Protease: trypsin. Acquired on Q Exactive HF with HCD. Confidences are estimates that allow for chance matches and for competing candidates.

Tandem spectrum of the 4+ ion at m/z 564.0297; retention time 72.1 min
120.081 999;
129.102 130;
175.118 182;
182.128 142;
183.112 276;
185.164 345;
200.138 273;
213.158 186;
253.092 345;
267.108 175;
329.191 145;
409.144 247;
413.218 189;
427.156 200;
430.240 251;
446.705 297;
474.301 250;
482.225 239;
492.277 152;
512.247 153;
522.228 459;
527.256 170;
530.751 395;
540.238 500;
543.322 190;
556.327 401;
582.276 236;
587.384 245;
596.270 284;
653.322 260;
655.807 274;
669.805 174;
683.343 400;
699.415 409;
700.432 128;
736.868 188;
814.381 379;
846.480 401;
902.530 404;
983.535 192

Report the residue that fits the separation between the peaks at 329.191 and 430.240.
They sit 101.049 apart, and that matches threonine (T) (residue mass 101.048).

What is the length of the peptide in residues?
It has 21 residues.

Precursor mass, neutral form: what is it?
The value is 2252.090 Da, the product of (m/z − 1.00728) and 4.

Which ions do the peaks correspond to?
* 175.12 = y1 +R
* 329.19 = y3 +GP
* 430.24 = y4 +T
* 543.32 = y5 +L
* 699.42 = y7 +GV
* 846.48 = y8 +F
* 983.54 = y9 +H
* 492.28 = y9²⁺
* 736.87 = y14²⁺
* 253.09 = b2 +DH
* 427.16 = b4 +SS
* 540.24 = b5 +L
* 653.32 = b6 +L
* 413.22 = y4-NH3
* 409.14 = b4-H2O
* 522.23 = b5-H2O
* 512.25 = a5
* 185.16 = VL-CO internal
* 213.16 = VL internal
* 267.11 = EH internal
* 120.08 = imm(F)

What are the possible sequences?
1. DHSSLLQGTMAEHFGVLTGPR (99%)

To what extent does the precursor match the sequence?
Calc. m/z 564.0325, error -4.9 ppm.